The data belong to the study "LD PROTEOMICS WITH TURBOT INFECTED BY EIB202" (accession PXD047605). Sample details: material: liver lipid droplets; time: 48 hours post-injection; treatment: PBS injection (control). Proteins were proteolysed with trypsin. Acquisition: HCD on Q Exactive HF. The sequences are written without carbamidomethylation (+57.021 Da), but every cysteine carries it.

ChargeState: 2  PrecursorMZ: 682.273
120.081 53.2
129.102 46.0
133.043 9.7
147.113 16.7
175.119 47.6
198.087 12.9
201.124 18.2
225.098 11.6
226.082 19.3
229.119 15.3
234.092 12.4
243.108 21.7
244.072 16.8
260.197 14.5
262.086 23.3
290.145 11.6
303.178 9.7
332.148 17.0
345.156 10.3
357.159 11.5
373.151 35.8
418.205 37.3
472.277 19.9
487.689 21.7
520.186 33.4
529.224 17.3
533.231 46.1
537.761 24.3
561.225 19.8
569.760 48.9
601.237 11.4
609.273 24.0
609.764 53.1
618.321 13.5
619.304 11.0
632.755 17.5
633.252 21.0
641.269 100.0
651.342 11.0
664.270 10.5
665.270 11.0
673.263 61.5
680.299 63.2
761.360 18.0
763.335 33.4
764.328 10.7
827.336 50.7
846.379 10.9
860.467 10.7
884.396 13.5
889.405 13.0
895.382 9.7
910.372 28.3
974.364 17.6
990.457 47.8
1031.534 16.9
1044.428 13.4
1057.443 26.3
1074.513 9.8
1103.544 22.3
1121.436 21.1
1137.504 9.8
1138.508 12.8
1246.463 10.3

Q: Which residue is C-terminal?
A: R (arginine).

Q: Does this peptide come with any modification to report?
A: Yes. Mods: oxidation on M4 and oxidation on M5.

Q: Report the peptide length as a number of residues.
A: 10 residues.

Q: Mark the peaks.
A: 175.119 = y1 +R, 290.145 = y2 +D, 418.205 = y3 +Q, 533.231 = y4 +D, 680.299 = y5 +F, 827.336 = y6 +M[+15.9949], 974.364 = y7 +M[+15.9949], 487.689 = y7++, 1121.436 = y8 +F, 561.225 = y8++, 243.108 = b2 +QN, 763.335 = y6-CH4SO, 910.372 = y7-CH4SO, 1057.443 = y8-CH4SO, 529.224 = y8-CH4SO++, 225.098 = b2-H2O, 226.082 = b2-NH3, 373.151 = b3-NH3, 520.186 = b4-NH3, 673.263 = p-H2O++, 120.081 = imm. F

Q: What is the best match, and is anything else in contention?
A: QNFM[+15.9949]M[+15.9949]FDQDR
Est. probability: 0.99